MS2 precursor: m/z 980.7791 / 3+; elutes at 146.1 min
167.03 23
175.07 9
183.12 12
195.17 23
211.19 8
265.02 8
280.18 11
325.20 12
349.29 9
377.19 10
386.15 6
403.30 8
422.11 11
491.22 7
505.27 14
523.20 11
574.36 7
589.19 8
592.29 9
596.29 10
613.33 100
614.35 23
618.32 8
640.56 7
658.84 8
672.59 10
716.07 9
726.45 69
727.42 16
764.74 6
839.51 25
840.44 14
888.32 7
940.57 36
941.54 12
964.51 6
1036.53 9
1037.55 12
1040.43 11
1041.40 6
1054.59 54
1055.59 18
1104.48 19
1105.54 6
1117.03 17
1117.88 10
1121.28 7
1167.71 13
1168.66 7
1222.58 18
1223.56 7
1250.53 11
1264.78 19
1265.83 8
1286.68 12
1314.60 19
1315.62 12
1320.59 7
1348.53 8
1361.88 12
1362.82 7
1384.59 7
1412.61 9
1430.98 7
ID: SEDGNNDRM[+15.9949]S[+79.9663]PLPS[+79.9663]PLNTILPINNR
Est. probability: 80%
Competing matches: S[+79.9663]EDGNNDRM[+15.9949]SPLPS[+79.9663]PLNTILPINNR (15%)
Positional isomers that this scan does not fully resolve.
Annotated peaks for the leading candidate:
167.03 23 ?
175.07 9 y1
183.12 12 ?
195.17 23 b4²⁺
211.19 8 ?
265.02 8 ?
280.18 11 ?
325.20 12 ?
349.29 9 ?
377.19 10 ?
386.15 6 y3-NH3
403.30 8 y3
422.11 11 ?
491.22 7 ?
505.27 14 ?
523.20 11 ?
574.36 7 ?
589.19 8 a6
592.29 9 ?
596.29 10 y5-NH3
613.33 100 y5
614.35 23 y5 13C
618.32 8 ?
640.56 7 ?
658.84 8 ?
672.59 10 ?
716.07 9 y13-H3PO4²⁺
726.45 69 y6
727.42 16 y6 13C
764.74 6 ?
839.51 25 y7
840.44 14 y7 13C
888.32 7 b8
940.57 36 y8
941.54 12 y8 13C
964.51 6 ?
1036.53 9 y9-H2O
1037.55 12 y9-NH3
1040.43 11 ?
1041.40 6 ?
1054.59 54 y9
1055.59 18 y9 13C
1104.48 19 b10-H3PO4
1105.54 6 b10-H3PO4 13C
1117.03 17 ?
1117.88 10 ?
1121.28 7 ?
1167.71 13 y10
1168.66 7 y10 13C
1222.58 18 ?
1223.56 7 ?
1250.53 11 ?
1264.78 19 y11
1265.83 8 y11 13C
1286.68 12 ?
1314.60 19 b12-H3PO4
1315.62 12 b12-H3PO4 13C
1320.59 7 ?
1348.53 8 ?
1361.88 12 ?
1362.82 7 ?
1384.59 7 ?
1412.61 9 b12
1430.98 7 ?

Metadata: Origin (species): Saccharomyces cerevisiae. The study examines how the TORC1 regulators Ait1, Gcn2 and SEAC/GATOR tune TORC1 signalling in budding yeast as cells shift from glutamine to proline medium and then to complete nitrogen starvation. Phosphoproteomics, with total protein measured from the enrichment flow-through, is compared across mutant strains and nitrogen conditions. The digesting enzyme was trypsin. Instrument of acquisition: Orbitrap Fusion Lumos. Low-resolution MS/MS; allow 0.5 m/z on fragment masses.